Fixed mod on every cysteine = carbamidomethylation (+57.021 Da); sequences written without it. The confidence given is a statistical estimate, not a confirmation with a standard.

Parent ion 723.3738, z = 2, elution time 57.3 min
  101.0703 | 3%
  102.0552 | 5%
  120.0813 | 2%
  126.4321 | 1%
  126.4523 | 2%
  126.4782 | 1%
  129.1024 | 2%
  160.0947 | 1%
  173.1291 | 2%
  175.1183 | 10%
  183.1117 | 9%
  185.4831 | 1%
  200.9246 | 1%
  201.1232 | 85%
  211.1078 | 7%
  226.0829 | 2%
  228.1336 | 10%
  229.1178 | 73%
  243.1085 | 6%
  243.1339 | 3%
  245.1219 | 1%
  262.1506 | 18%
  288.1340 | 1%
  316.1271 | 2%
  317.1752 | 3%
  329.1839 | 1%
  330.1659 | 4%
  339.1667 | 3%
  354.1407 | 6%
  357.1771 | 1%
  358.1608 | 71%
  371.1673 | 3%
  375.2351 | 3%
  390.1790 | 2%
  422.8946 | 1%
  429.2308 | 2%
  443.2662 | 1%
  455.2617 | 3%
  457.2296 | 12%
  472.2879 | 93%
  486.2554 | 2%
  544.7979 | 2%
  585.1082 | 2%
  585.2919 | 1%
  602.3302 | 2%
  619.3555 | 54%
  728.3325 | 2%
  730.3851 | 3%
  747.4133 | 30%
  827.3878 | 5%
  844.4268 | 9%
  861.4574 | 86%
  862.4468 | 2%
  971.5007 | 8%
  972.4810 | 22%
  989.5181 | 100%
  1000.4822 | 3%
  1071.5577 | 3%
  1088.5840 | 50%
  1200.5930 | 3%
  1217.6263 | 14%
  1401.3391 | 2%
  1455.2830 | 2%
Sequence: DLEVQNQFPISR
Estimated probability: 99%
Also possible: none close
Modifications: none | Explained intensity: 94% | Bond coverage: 10 of 11 | Organism: Sordaria macrospora | Neutral mass: 1444.733 Da | Residues the ladder does not order: D1-L2
Annotated peaks: 175.1183 y1 +R; 262.1506 y2 +S; 375.2351 y3 +I; 472.2879 y4 +P; 619.3555 y5 +F; 747.4133 y6 +Q; 861.4574 y7 +N; 989.5181 y8 +Q; 1088.5840 y9 +V; 544.7979 y9 2+; 1217.6263 y10 +E; 229.1178 b2 +DL; 358.1608 b3 +E; 457.2296 b4 +V; 585.2919 b5 +Q; 827.3878 b7 +NQ; 245.1219 y2-NH3; 455.2617 y4-NH3; 602.3302 y5-NH3; 730.3851 y6-NH3; 844.4268 y7-NH3; 971.5007 y8-H2O; 972.4810 y8-NH3; 486.2554 y8-H2O 2+; 1071.5577 y9-NH3; 1200.5930 y10-NH3; 211.1078 b2-H2O; 201.1232 a2; 330.1659 a3; 429.2308 a4; 228.1336 int VQ; 243.1085 int QN; 243.1339 int LE; 339.1667 int EVQ-H2O; 357.1771 int EVQ; 371.1673 int QNQ; 390.1790 int NQF; 101.0703 Q immonium; 102.0552 E immonium; 120.0813 F immonium

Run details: Taxonomy: Sordaria macrospora. Conditions of this sample: strain: R19027 (wild type); genotype: wild type; genome: PRJNA391581; material: mycelium; time: 7 days; medium: BMM liquid medium; method: trypsin digestion, pH 8. Digestion enzyme: trypsin.